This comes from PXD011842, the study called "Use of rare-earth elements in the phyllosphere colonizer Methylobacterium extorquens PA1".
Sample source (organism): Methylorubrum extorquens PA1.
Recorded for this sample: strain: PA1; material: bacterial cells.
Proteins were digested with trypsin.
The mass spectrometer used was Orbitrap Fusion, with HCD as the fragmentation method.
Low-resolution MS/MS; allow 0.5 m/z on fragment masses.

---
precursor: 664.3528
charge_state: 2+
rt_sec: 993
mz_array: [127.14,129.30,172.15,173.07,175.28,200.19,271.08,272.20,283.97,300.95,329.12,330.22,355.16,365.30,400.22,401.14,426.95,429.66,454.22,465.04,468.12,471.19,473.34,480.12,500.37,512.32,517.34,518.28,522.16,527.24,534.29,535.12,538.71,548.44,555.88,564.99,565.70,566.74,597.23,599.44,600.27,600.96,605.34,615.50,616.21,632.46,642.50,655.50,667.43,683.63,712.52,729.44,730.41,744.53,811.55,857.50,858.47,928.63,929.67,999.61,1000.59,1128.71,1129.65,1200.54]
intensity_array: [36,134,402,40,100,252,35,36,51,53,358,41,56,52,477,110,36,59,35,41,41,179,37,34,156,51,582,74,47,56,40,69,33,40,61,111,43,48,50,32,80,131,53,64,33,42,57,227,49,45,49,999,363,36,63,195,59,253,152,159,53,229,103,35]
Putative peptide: [Carbamidomethyl]-AAEAAKPDAGTLR
Estimated confidence: strong
Mods: carbamidomethylation on the N-terminus | Chemical formula: C55H94N18O20 | Error: +1.4 ppm | Share of listed intensity explained: 77% | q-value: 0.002
Assigned peaks: 175.28 = y1, 517.34 = y5, 632.46 = y6, 729.44 = y7, 365.30 = y7^2, 857.50 = y8, 928.63 = y9, 999.61 = y10, 1128.71 = y11, 564.99 = y11^2, 129.30 = b1, 200.19 = b2, 329.12 = b3, 400.22 = b4, 471.19 = b5, 599.44 = b6, 811.55 = b8, 172.15 = a2, 500.37 = y5-NH3 or y10^2, 655.50 = p-H2O^2, 401.14 = b4+i, 518.28 = y5+i, 730.41 = y7+i, 858.47 = y8+i, 929.67 = y9+i, 1000.59 = y10+i, 1129.65 = y11+i